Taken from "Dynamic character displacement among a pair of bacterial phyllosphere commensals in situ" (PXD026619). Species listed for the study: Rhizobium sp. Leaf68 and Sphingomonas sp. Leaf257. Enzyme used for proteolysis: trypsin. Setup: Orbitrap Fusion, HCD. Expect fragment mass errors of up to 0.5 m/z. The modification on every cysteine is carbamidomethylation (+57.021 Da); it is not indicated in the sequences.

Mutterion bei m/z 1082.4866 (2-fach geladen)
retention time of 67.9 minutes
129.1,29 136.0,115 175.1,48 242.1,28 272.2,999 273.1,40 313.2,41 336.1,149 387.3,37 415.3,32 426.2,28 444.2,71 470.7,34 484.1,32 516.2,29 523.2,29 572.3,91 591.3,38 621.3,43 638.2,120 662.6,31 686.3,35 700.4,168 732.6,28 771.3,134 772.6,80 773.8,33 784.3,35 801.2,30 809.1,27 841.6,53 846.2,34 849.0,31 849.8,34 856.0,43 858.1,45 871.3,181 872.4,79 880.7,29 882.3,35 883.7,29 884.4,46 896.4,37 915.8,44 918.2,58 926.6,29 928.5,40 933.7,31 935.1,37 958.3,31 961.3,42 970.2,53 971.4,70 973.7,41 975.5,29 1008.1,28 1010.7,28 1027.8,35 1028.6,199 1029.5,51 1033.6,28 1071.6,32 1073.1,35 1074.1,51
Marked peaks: 136.0 = imm Y, 175.1 = y(1), 272.2 = y(2), 336.1 = b(3), 387.3 = y(3), 426.2 = y(4)-H2O, 444.2 = y(4), 572.3 = y(5), 700.4 = y(6), 771.3 = y(7), 884.4 = y(8), 971.4 = y(9), 1028.6 = y(10), 1029.5 = y(10) M+1
Call: DGYLGSENNWGSLAQQGDPR - 0.99
Mods: none
Precursor error: -1.4 ppm
Matched intensity: 51%
Bond coverage: 11 of 19
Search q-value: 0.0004
Measured neutral mass: 2162.959 Da
Order taken from the database: D1-Y3, L4-W10